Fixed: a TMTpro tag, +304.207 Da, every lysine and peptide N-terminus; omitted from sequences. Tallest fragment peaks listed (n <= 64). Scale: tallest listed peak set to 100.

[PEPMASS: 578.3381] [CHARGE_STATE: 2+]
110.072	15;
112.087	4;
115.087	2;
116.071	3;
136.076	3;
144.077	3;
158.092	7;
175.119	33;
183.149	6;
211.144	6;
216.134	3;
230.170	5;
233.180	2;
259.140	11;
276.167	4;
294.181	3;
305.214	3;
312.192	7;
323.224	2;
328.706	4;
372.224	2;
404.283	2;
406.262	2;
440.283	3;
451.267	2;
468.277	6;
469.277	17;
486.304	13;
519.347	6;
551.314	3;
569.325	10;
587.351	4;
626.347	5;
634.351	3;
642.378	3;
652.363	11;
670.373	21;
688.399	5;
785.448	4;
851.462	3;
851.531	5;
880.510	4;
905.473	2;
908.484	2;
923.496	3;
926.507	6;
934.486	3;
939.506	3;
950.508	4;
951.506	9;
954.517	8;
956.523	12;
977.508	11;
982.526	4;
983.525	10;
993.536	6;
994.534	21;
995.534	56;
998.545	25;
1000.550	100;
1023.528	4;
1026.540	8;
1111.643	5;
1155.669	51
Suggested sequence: YTTPLTR (confident)
Modified residues: only the fixed ones | Formula: C46[13C]7H87N11[15N]2O15 | Calculated mass: 1154.6620 Da | Precursor error: -0.3 ppm | Matched intensity: 37% | Cleavages seen: 5 of 6 | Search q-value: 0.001 | Precursor neutral mass: 1154.662 Da | Residues whose order the peaks leave open: P4-L5
Identified fragments: Imm-R-NH3 112.087 | Imm-Y 136.076 | y1-NH3 158.092 | y1 175.119 | y2-NH3 259.140 | y2 276.167 | y5^2 294.181 | cleaved tag 305.214 | internal-TPL 312.192 | y3-NH3 372.224 | a1 440.283 | b1 468.277 | y4-NH3 469.277 | y4 486.304 | b2-H2O 551.314 | b2 569.325 | y5 587.351 | a3 642.378 | b3-H2O 652.363 | b3 670.373 | y6 688.399 | b5 880.510 | precursor 1155.669

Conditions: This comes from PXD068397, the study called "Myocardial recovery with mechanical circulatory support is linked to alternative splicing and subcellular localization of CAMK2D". The sample derives from Homo sapiens. For digestion, trypsin was used. Recorded on Q Exactive HF-X. Note that fragments of known charge are reported as if singly charged.